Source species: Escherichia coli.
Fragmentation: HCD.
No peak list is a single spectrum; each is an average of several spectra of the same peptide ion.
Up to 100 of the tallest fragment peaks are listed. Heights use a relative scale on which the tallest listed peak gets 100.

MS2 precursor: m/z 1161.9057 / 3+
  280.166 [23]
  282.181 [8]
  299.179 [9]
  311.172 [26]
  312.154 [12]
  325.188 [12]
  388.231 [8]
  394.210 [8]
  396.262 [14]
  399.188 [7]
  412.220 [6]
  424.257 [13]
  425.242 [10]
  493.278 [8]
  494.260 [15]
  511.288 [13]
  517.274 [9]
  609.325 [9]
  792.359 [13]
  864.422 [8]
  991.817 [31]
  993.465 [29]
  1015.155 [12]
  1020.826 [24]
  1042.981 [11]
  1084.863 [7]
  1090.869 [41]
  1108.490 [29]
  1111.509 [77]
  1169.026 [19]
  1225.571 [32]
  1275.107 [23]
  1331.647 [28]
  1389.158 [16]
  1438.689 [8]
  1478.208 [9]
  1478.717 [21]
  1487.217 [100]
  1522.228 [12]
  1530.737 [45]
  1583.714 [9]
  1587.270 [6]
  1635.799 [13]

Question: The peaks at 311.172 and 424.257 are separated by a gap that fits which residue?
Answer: Gap: 113.085 | Match: leucine or isoleucine (L/I) | Residue mass: 113.084

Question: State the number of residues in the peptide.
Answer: Residues: 31.

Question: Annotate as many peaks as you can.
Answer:
m/z 388.231: y3
m/z 517.274: y4
m/z 864.422: y7
m/z 993.465: y8
m/z 1108.490: y9
m/z 1583.714: y13
m/z 792.359: y13 2+
m/z 1042.981: y18 2+
m/z 1111.509: y19 2+
m/z 1169.026: y20 2+
m/z 1225.571: y21 2+
m/z 1275.107: y22 2+
m/z 1331.647: y23 2+
m/z 1389.158: y24 2+
m/z 1438.689: y25 2+
m/z 1487.217: y26 2+
m/z 1530.737: y27 2+
m/z 1587.270: y28 2+
m/z 1635.799: y29 2+
m/z 1090.869: y29 3+
m/z 311.172: b3
m/z 424.257: b4
m/z 511.288: b5
m/z 1478.208: y26-H2O 2+
m/z 1522.228: y27-NH3 2+
m/z 493.278: b5-H2O
m/z 494.260: b5-NH3
m/z 396.262: a4
m/z 312.154: internal PVD
m/z 325.188: internal NPL
m/z 399.188: internal SPVD
m/z 412.220: internal NPLS
m/z 425.242: internal PVDL
m/z 609.325: internal PLSPVD
m/z 1478.717: y26-H2O 2+ isotope

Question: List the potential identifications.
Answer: VNPLSPVDLVIDHSVTVDRFGDDEAFEENVR - confident, 99%